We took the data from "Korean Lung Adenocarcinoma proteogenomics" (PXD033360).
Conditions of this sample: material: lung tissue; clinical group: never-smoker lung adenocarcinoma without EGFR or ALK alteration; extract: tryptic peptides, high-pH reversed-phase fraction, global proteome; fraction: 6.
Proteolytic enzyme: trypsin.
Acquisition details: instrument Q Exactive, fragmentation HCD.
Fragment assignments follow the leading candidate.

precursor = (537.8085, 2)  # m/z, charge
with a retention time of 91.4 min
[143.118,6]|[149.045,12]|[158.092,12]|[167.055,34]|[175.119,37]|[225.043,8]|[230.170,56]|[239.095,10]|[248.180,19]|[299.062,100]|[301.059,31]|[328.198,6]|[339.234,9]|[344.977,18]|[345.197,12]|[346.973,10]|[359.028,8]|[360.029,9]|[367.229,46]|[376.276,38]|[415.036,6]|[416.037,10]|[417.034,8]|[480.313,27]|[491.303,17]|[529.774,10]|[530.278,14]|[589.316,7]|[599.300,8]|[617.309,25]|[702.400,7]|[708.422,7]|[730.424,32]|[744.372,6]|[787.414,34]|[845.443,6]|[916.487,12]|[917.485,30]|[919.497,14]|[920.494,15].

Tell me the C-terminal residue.
Arginine [R].

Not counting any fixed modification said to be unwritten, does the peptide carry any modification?
Yes (a TMT 6/10/11-plex tag on the N-terminus).

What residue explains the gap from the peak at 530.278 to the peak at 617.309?
The spacing of 87.031 matches serine (S), whose residue mass is 87.032.

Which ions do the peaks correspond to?
y1 175.119
y7 730.424
b1 345.197
b3 530.278
b4 617.309
b6 787.414
y1-NH3 158.092
y3-NH3 328.198
b4-H2O 599.300
a4 589.316
cleaved tag 230.170

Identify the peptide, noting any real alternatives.
(tmt)-DGQSLGIR
Reliability: very high
Next best: none in contention

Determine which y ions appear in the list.
y1 and y7.

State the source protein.
InaD-like protein (PATJ, Q8NI35), residues 372 to 379.